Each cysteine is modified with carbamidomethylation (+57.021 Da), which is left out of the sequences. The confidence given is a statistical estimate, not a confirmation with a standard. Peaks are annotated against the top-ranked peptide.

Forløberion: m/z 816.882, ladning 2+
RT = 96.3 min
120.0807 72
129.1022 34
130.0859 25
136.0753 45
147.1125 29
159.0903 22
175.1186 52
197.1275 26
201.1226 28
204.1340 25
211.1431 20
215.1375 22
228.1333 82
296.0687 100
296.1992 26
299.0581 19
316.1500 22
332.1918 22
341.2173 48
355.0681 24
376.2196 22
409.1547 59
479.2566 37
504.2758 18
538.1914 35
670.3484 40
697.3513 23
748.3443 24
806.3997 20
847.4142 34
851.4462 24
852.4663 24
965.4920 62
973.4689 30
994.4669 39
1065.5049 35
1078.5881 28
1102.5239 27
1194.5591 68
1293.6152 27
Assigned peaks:
imm(F) 120.0807
y1-H2O+ 129.1022
y1-NH3+ 130.0859
y1+ 147.1125
y2+ 204.1340
b3+ 316.1500
y3+ 332.1918
y4+ 479.2566
y8+ 973.4689
y9+ 1102.5239
First choice: SDLSQEFEAFFQGK (0.98)
Mods: none
Calculated mass: 1631.7468 Da
Intensity explained: 23%
Bond coverage: 7 of 13
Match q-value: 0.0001
Protein: NLR family CARD domain-containing protein 4 (Nlrc4, Q3UP24)
Residues: 569-582
Taxon: Mus musculus
Precursor neutral mass: 1631.749 Da

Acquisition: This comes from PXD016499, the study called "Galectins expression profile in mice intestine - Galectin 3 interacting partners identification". The sample material stems from Mus musculus. The study asks whether glycolipid- and galectin-driven (GL-Lect) endocytosis operates in mouse intestinal enterocytes. Galectins in jejunum enterocyte lysates were enriched with lactose beads and identified by MS. His-tagged galectin-3 bound to jejunum (versus PBS alone) was pulled down with Ni-NTA to identify its binding partners. Experimental condition: strain: C57BL/6; material: jejunum enterocytes. Cleaved with trypsin. The technique used to fragment the peptides was HCD.